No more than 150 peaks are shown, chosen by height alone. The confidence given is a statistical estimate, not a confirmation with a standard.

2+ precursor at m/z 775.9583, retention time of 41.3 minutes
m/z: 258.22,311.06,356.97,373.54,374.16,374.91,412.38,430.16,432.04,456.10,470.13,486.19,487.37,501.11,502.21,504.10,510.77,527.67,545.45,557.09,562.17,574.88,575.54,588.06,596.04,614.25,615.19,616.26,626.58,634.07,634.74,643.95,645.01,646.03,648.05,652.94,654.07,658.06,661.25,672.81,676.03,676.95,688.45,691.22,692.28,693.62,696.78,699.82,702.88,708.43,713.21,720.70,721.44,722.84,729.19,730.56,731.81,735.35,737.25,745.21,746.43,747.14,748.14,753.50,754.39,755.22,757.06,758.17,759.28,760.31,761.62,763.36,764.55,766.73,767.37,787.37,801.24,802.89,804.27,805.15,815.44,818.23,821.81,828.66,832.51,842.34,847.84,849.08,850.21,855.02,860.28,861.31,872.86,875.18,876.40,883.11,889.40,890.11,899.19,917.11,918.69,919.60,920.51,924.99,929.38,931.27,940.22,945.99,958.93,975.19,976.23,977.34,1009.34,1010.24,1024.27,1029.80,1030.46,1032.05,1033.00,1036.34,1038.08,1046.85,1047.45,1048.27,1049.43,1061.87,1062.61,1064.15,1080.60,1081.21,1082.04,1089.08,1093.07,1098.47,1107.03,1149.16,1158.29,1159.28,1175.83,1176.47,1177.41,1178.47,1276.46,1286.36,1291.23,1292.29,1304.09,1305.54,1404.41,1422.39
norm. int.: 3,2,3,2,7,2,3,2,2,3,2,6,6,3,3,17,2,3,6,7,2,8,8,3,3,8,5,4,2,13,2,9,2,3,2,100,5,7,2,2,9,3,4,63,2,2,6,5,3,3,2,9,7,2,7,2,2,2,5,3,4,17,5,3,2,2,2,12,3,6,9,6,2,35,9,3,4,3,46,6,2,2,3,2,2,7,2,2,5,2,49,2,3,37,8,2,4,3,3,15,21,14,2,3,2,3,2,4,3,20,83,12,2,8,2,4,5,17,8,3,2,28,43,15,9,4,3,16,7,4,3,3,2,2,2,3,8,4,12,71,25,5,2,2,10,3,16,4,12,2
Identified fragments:
- b3, 374.91
- b4, 504.10
- b5-H2O, 557.09
- y5, 634.07
- y12++, 652.94
- b6-H2O, 658.06
- b6, 676.03
- b6 iso1, 676.95
- y6, 691.22
- y6 iso1, 692.28
- b7-H2O, 729.19
- b7, 747.14
- b7 iso1, 748.14
- precursor-H2O++, 766.73
- y7, 804.27
- y7 iso1, 805.15
- b8-H2O, 842.34
- b8, 860.28
- b8 iso1, 861.31
- y8, 875.18
- b9-H2O, 899.19
- b9, 917.11
- y9, 976.23
- y9 iso1, 977.34
- y10, 1047.45
- y10 iso1, 1048.27
- b10, 1064.15
- y11, 1176.47
- b12, 1291.23
- b12 iso1, 1292.29
- b13, 1404.41
Proposed sequence: FVKEATALGFLNLK, probability 99%
Modifications: none
Theoretical neutral mass: 1549.8868 Da
Observed mass: 1549.902 Da
Order taken from the database: F1-V2, L11-N12

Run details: The sample was taken from Trichococcus patagoniensis. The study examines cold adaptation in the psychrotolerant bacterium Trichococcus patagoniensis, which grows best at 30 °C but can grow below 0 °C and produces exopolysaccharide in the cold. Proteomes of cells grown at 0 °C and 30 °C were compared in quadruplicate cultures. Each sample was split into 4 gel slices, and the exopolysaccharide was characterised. Sample conditions: strain: DSM 18806T; material: cells; treatment: growth at 0 °C; extract: French press lysate, in-gel tryptic digest; fraction: gel slice c. Digest: trypsin. These are CID spectra acquired on LTQ Orbitrap. Expect fragment mass errors of up to 0.5 m/z.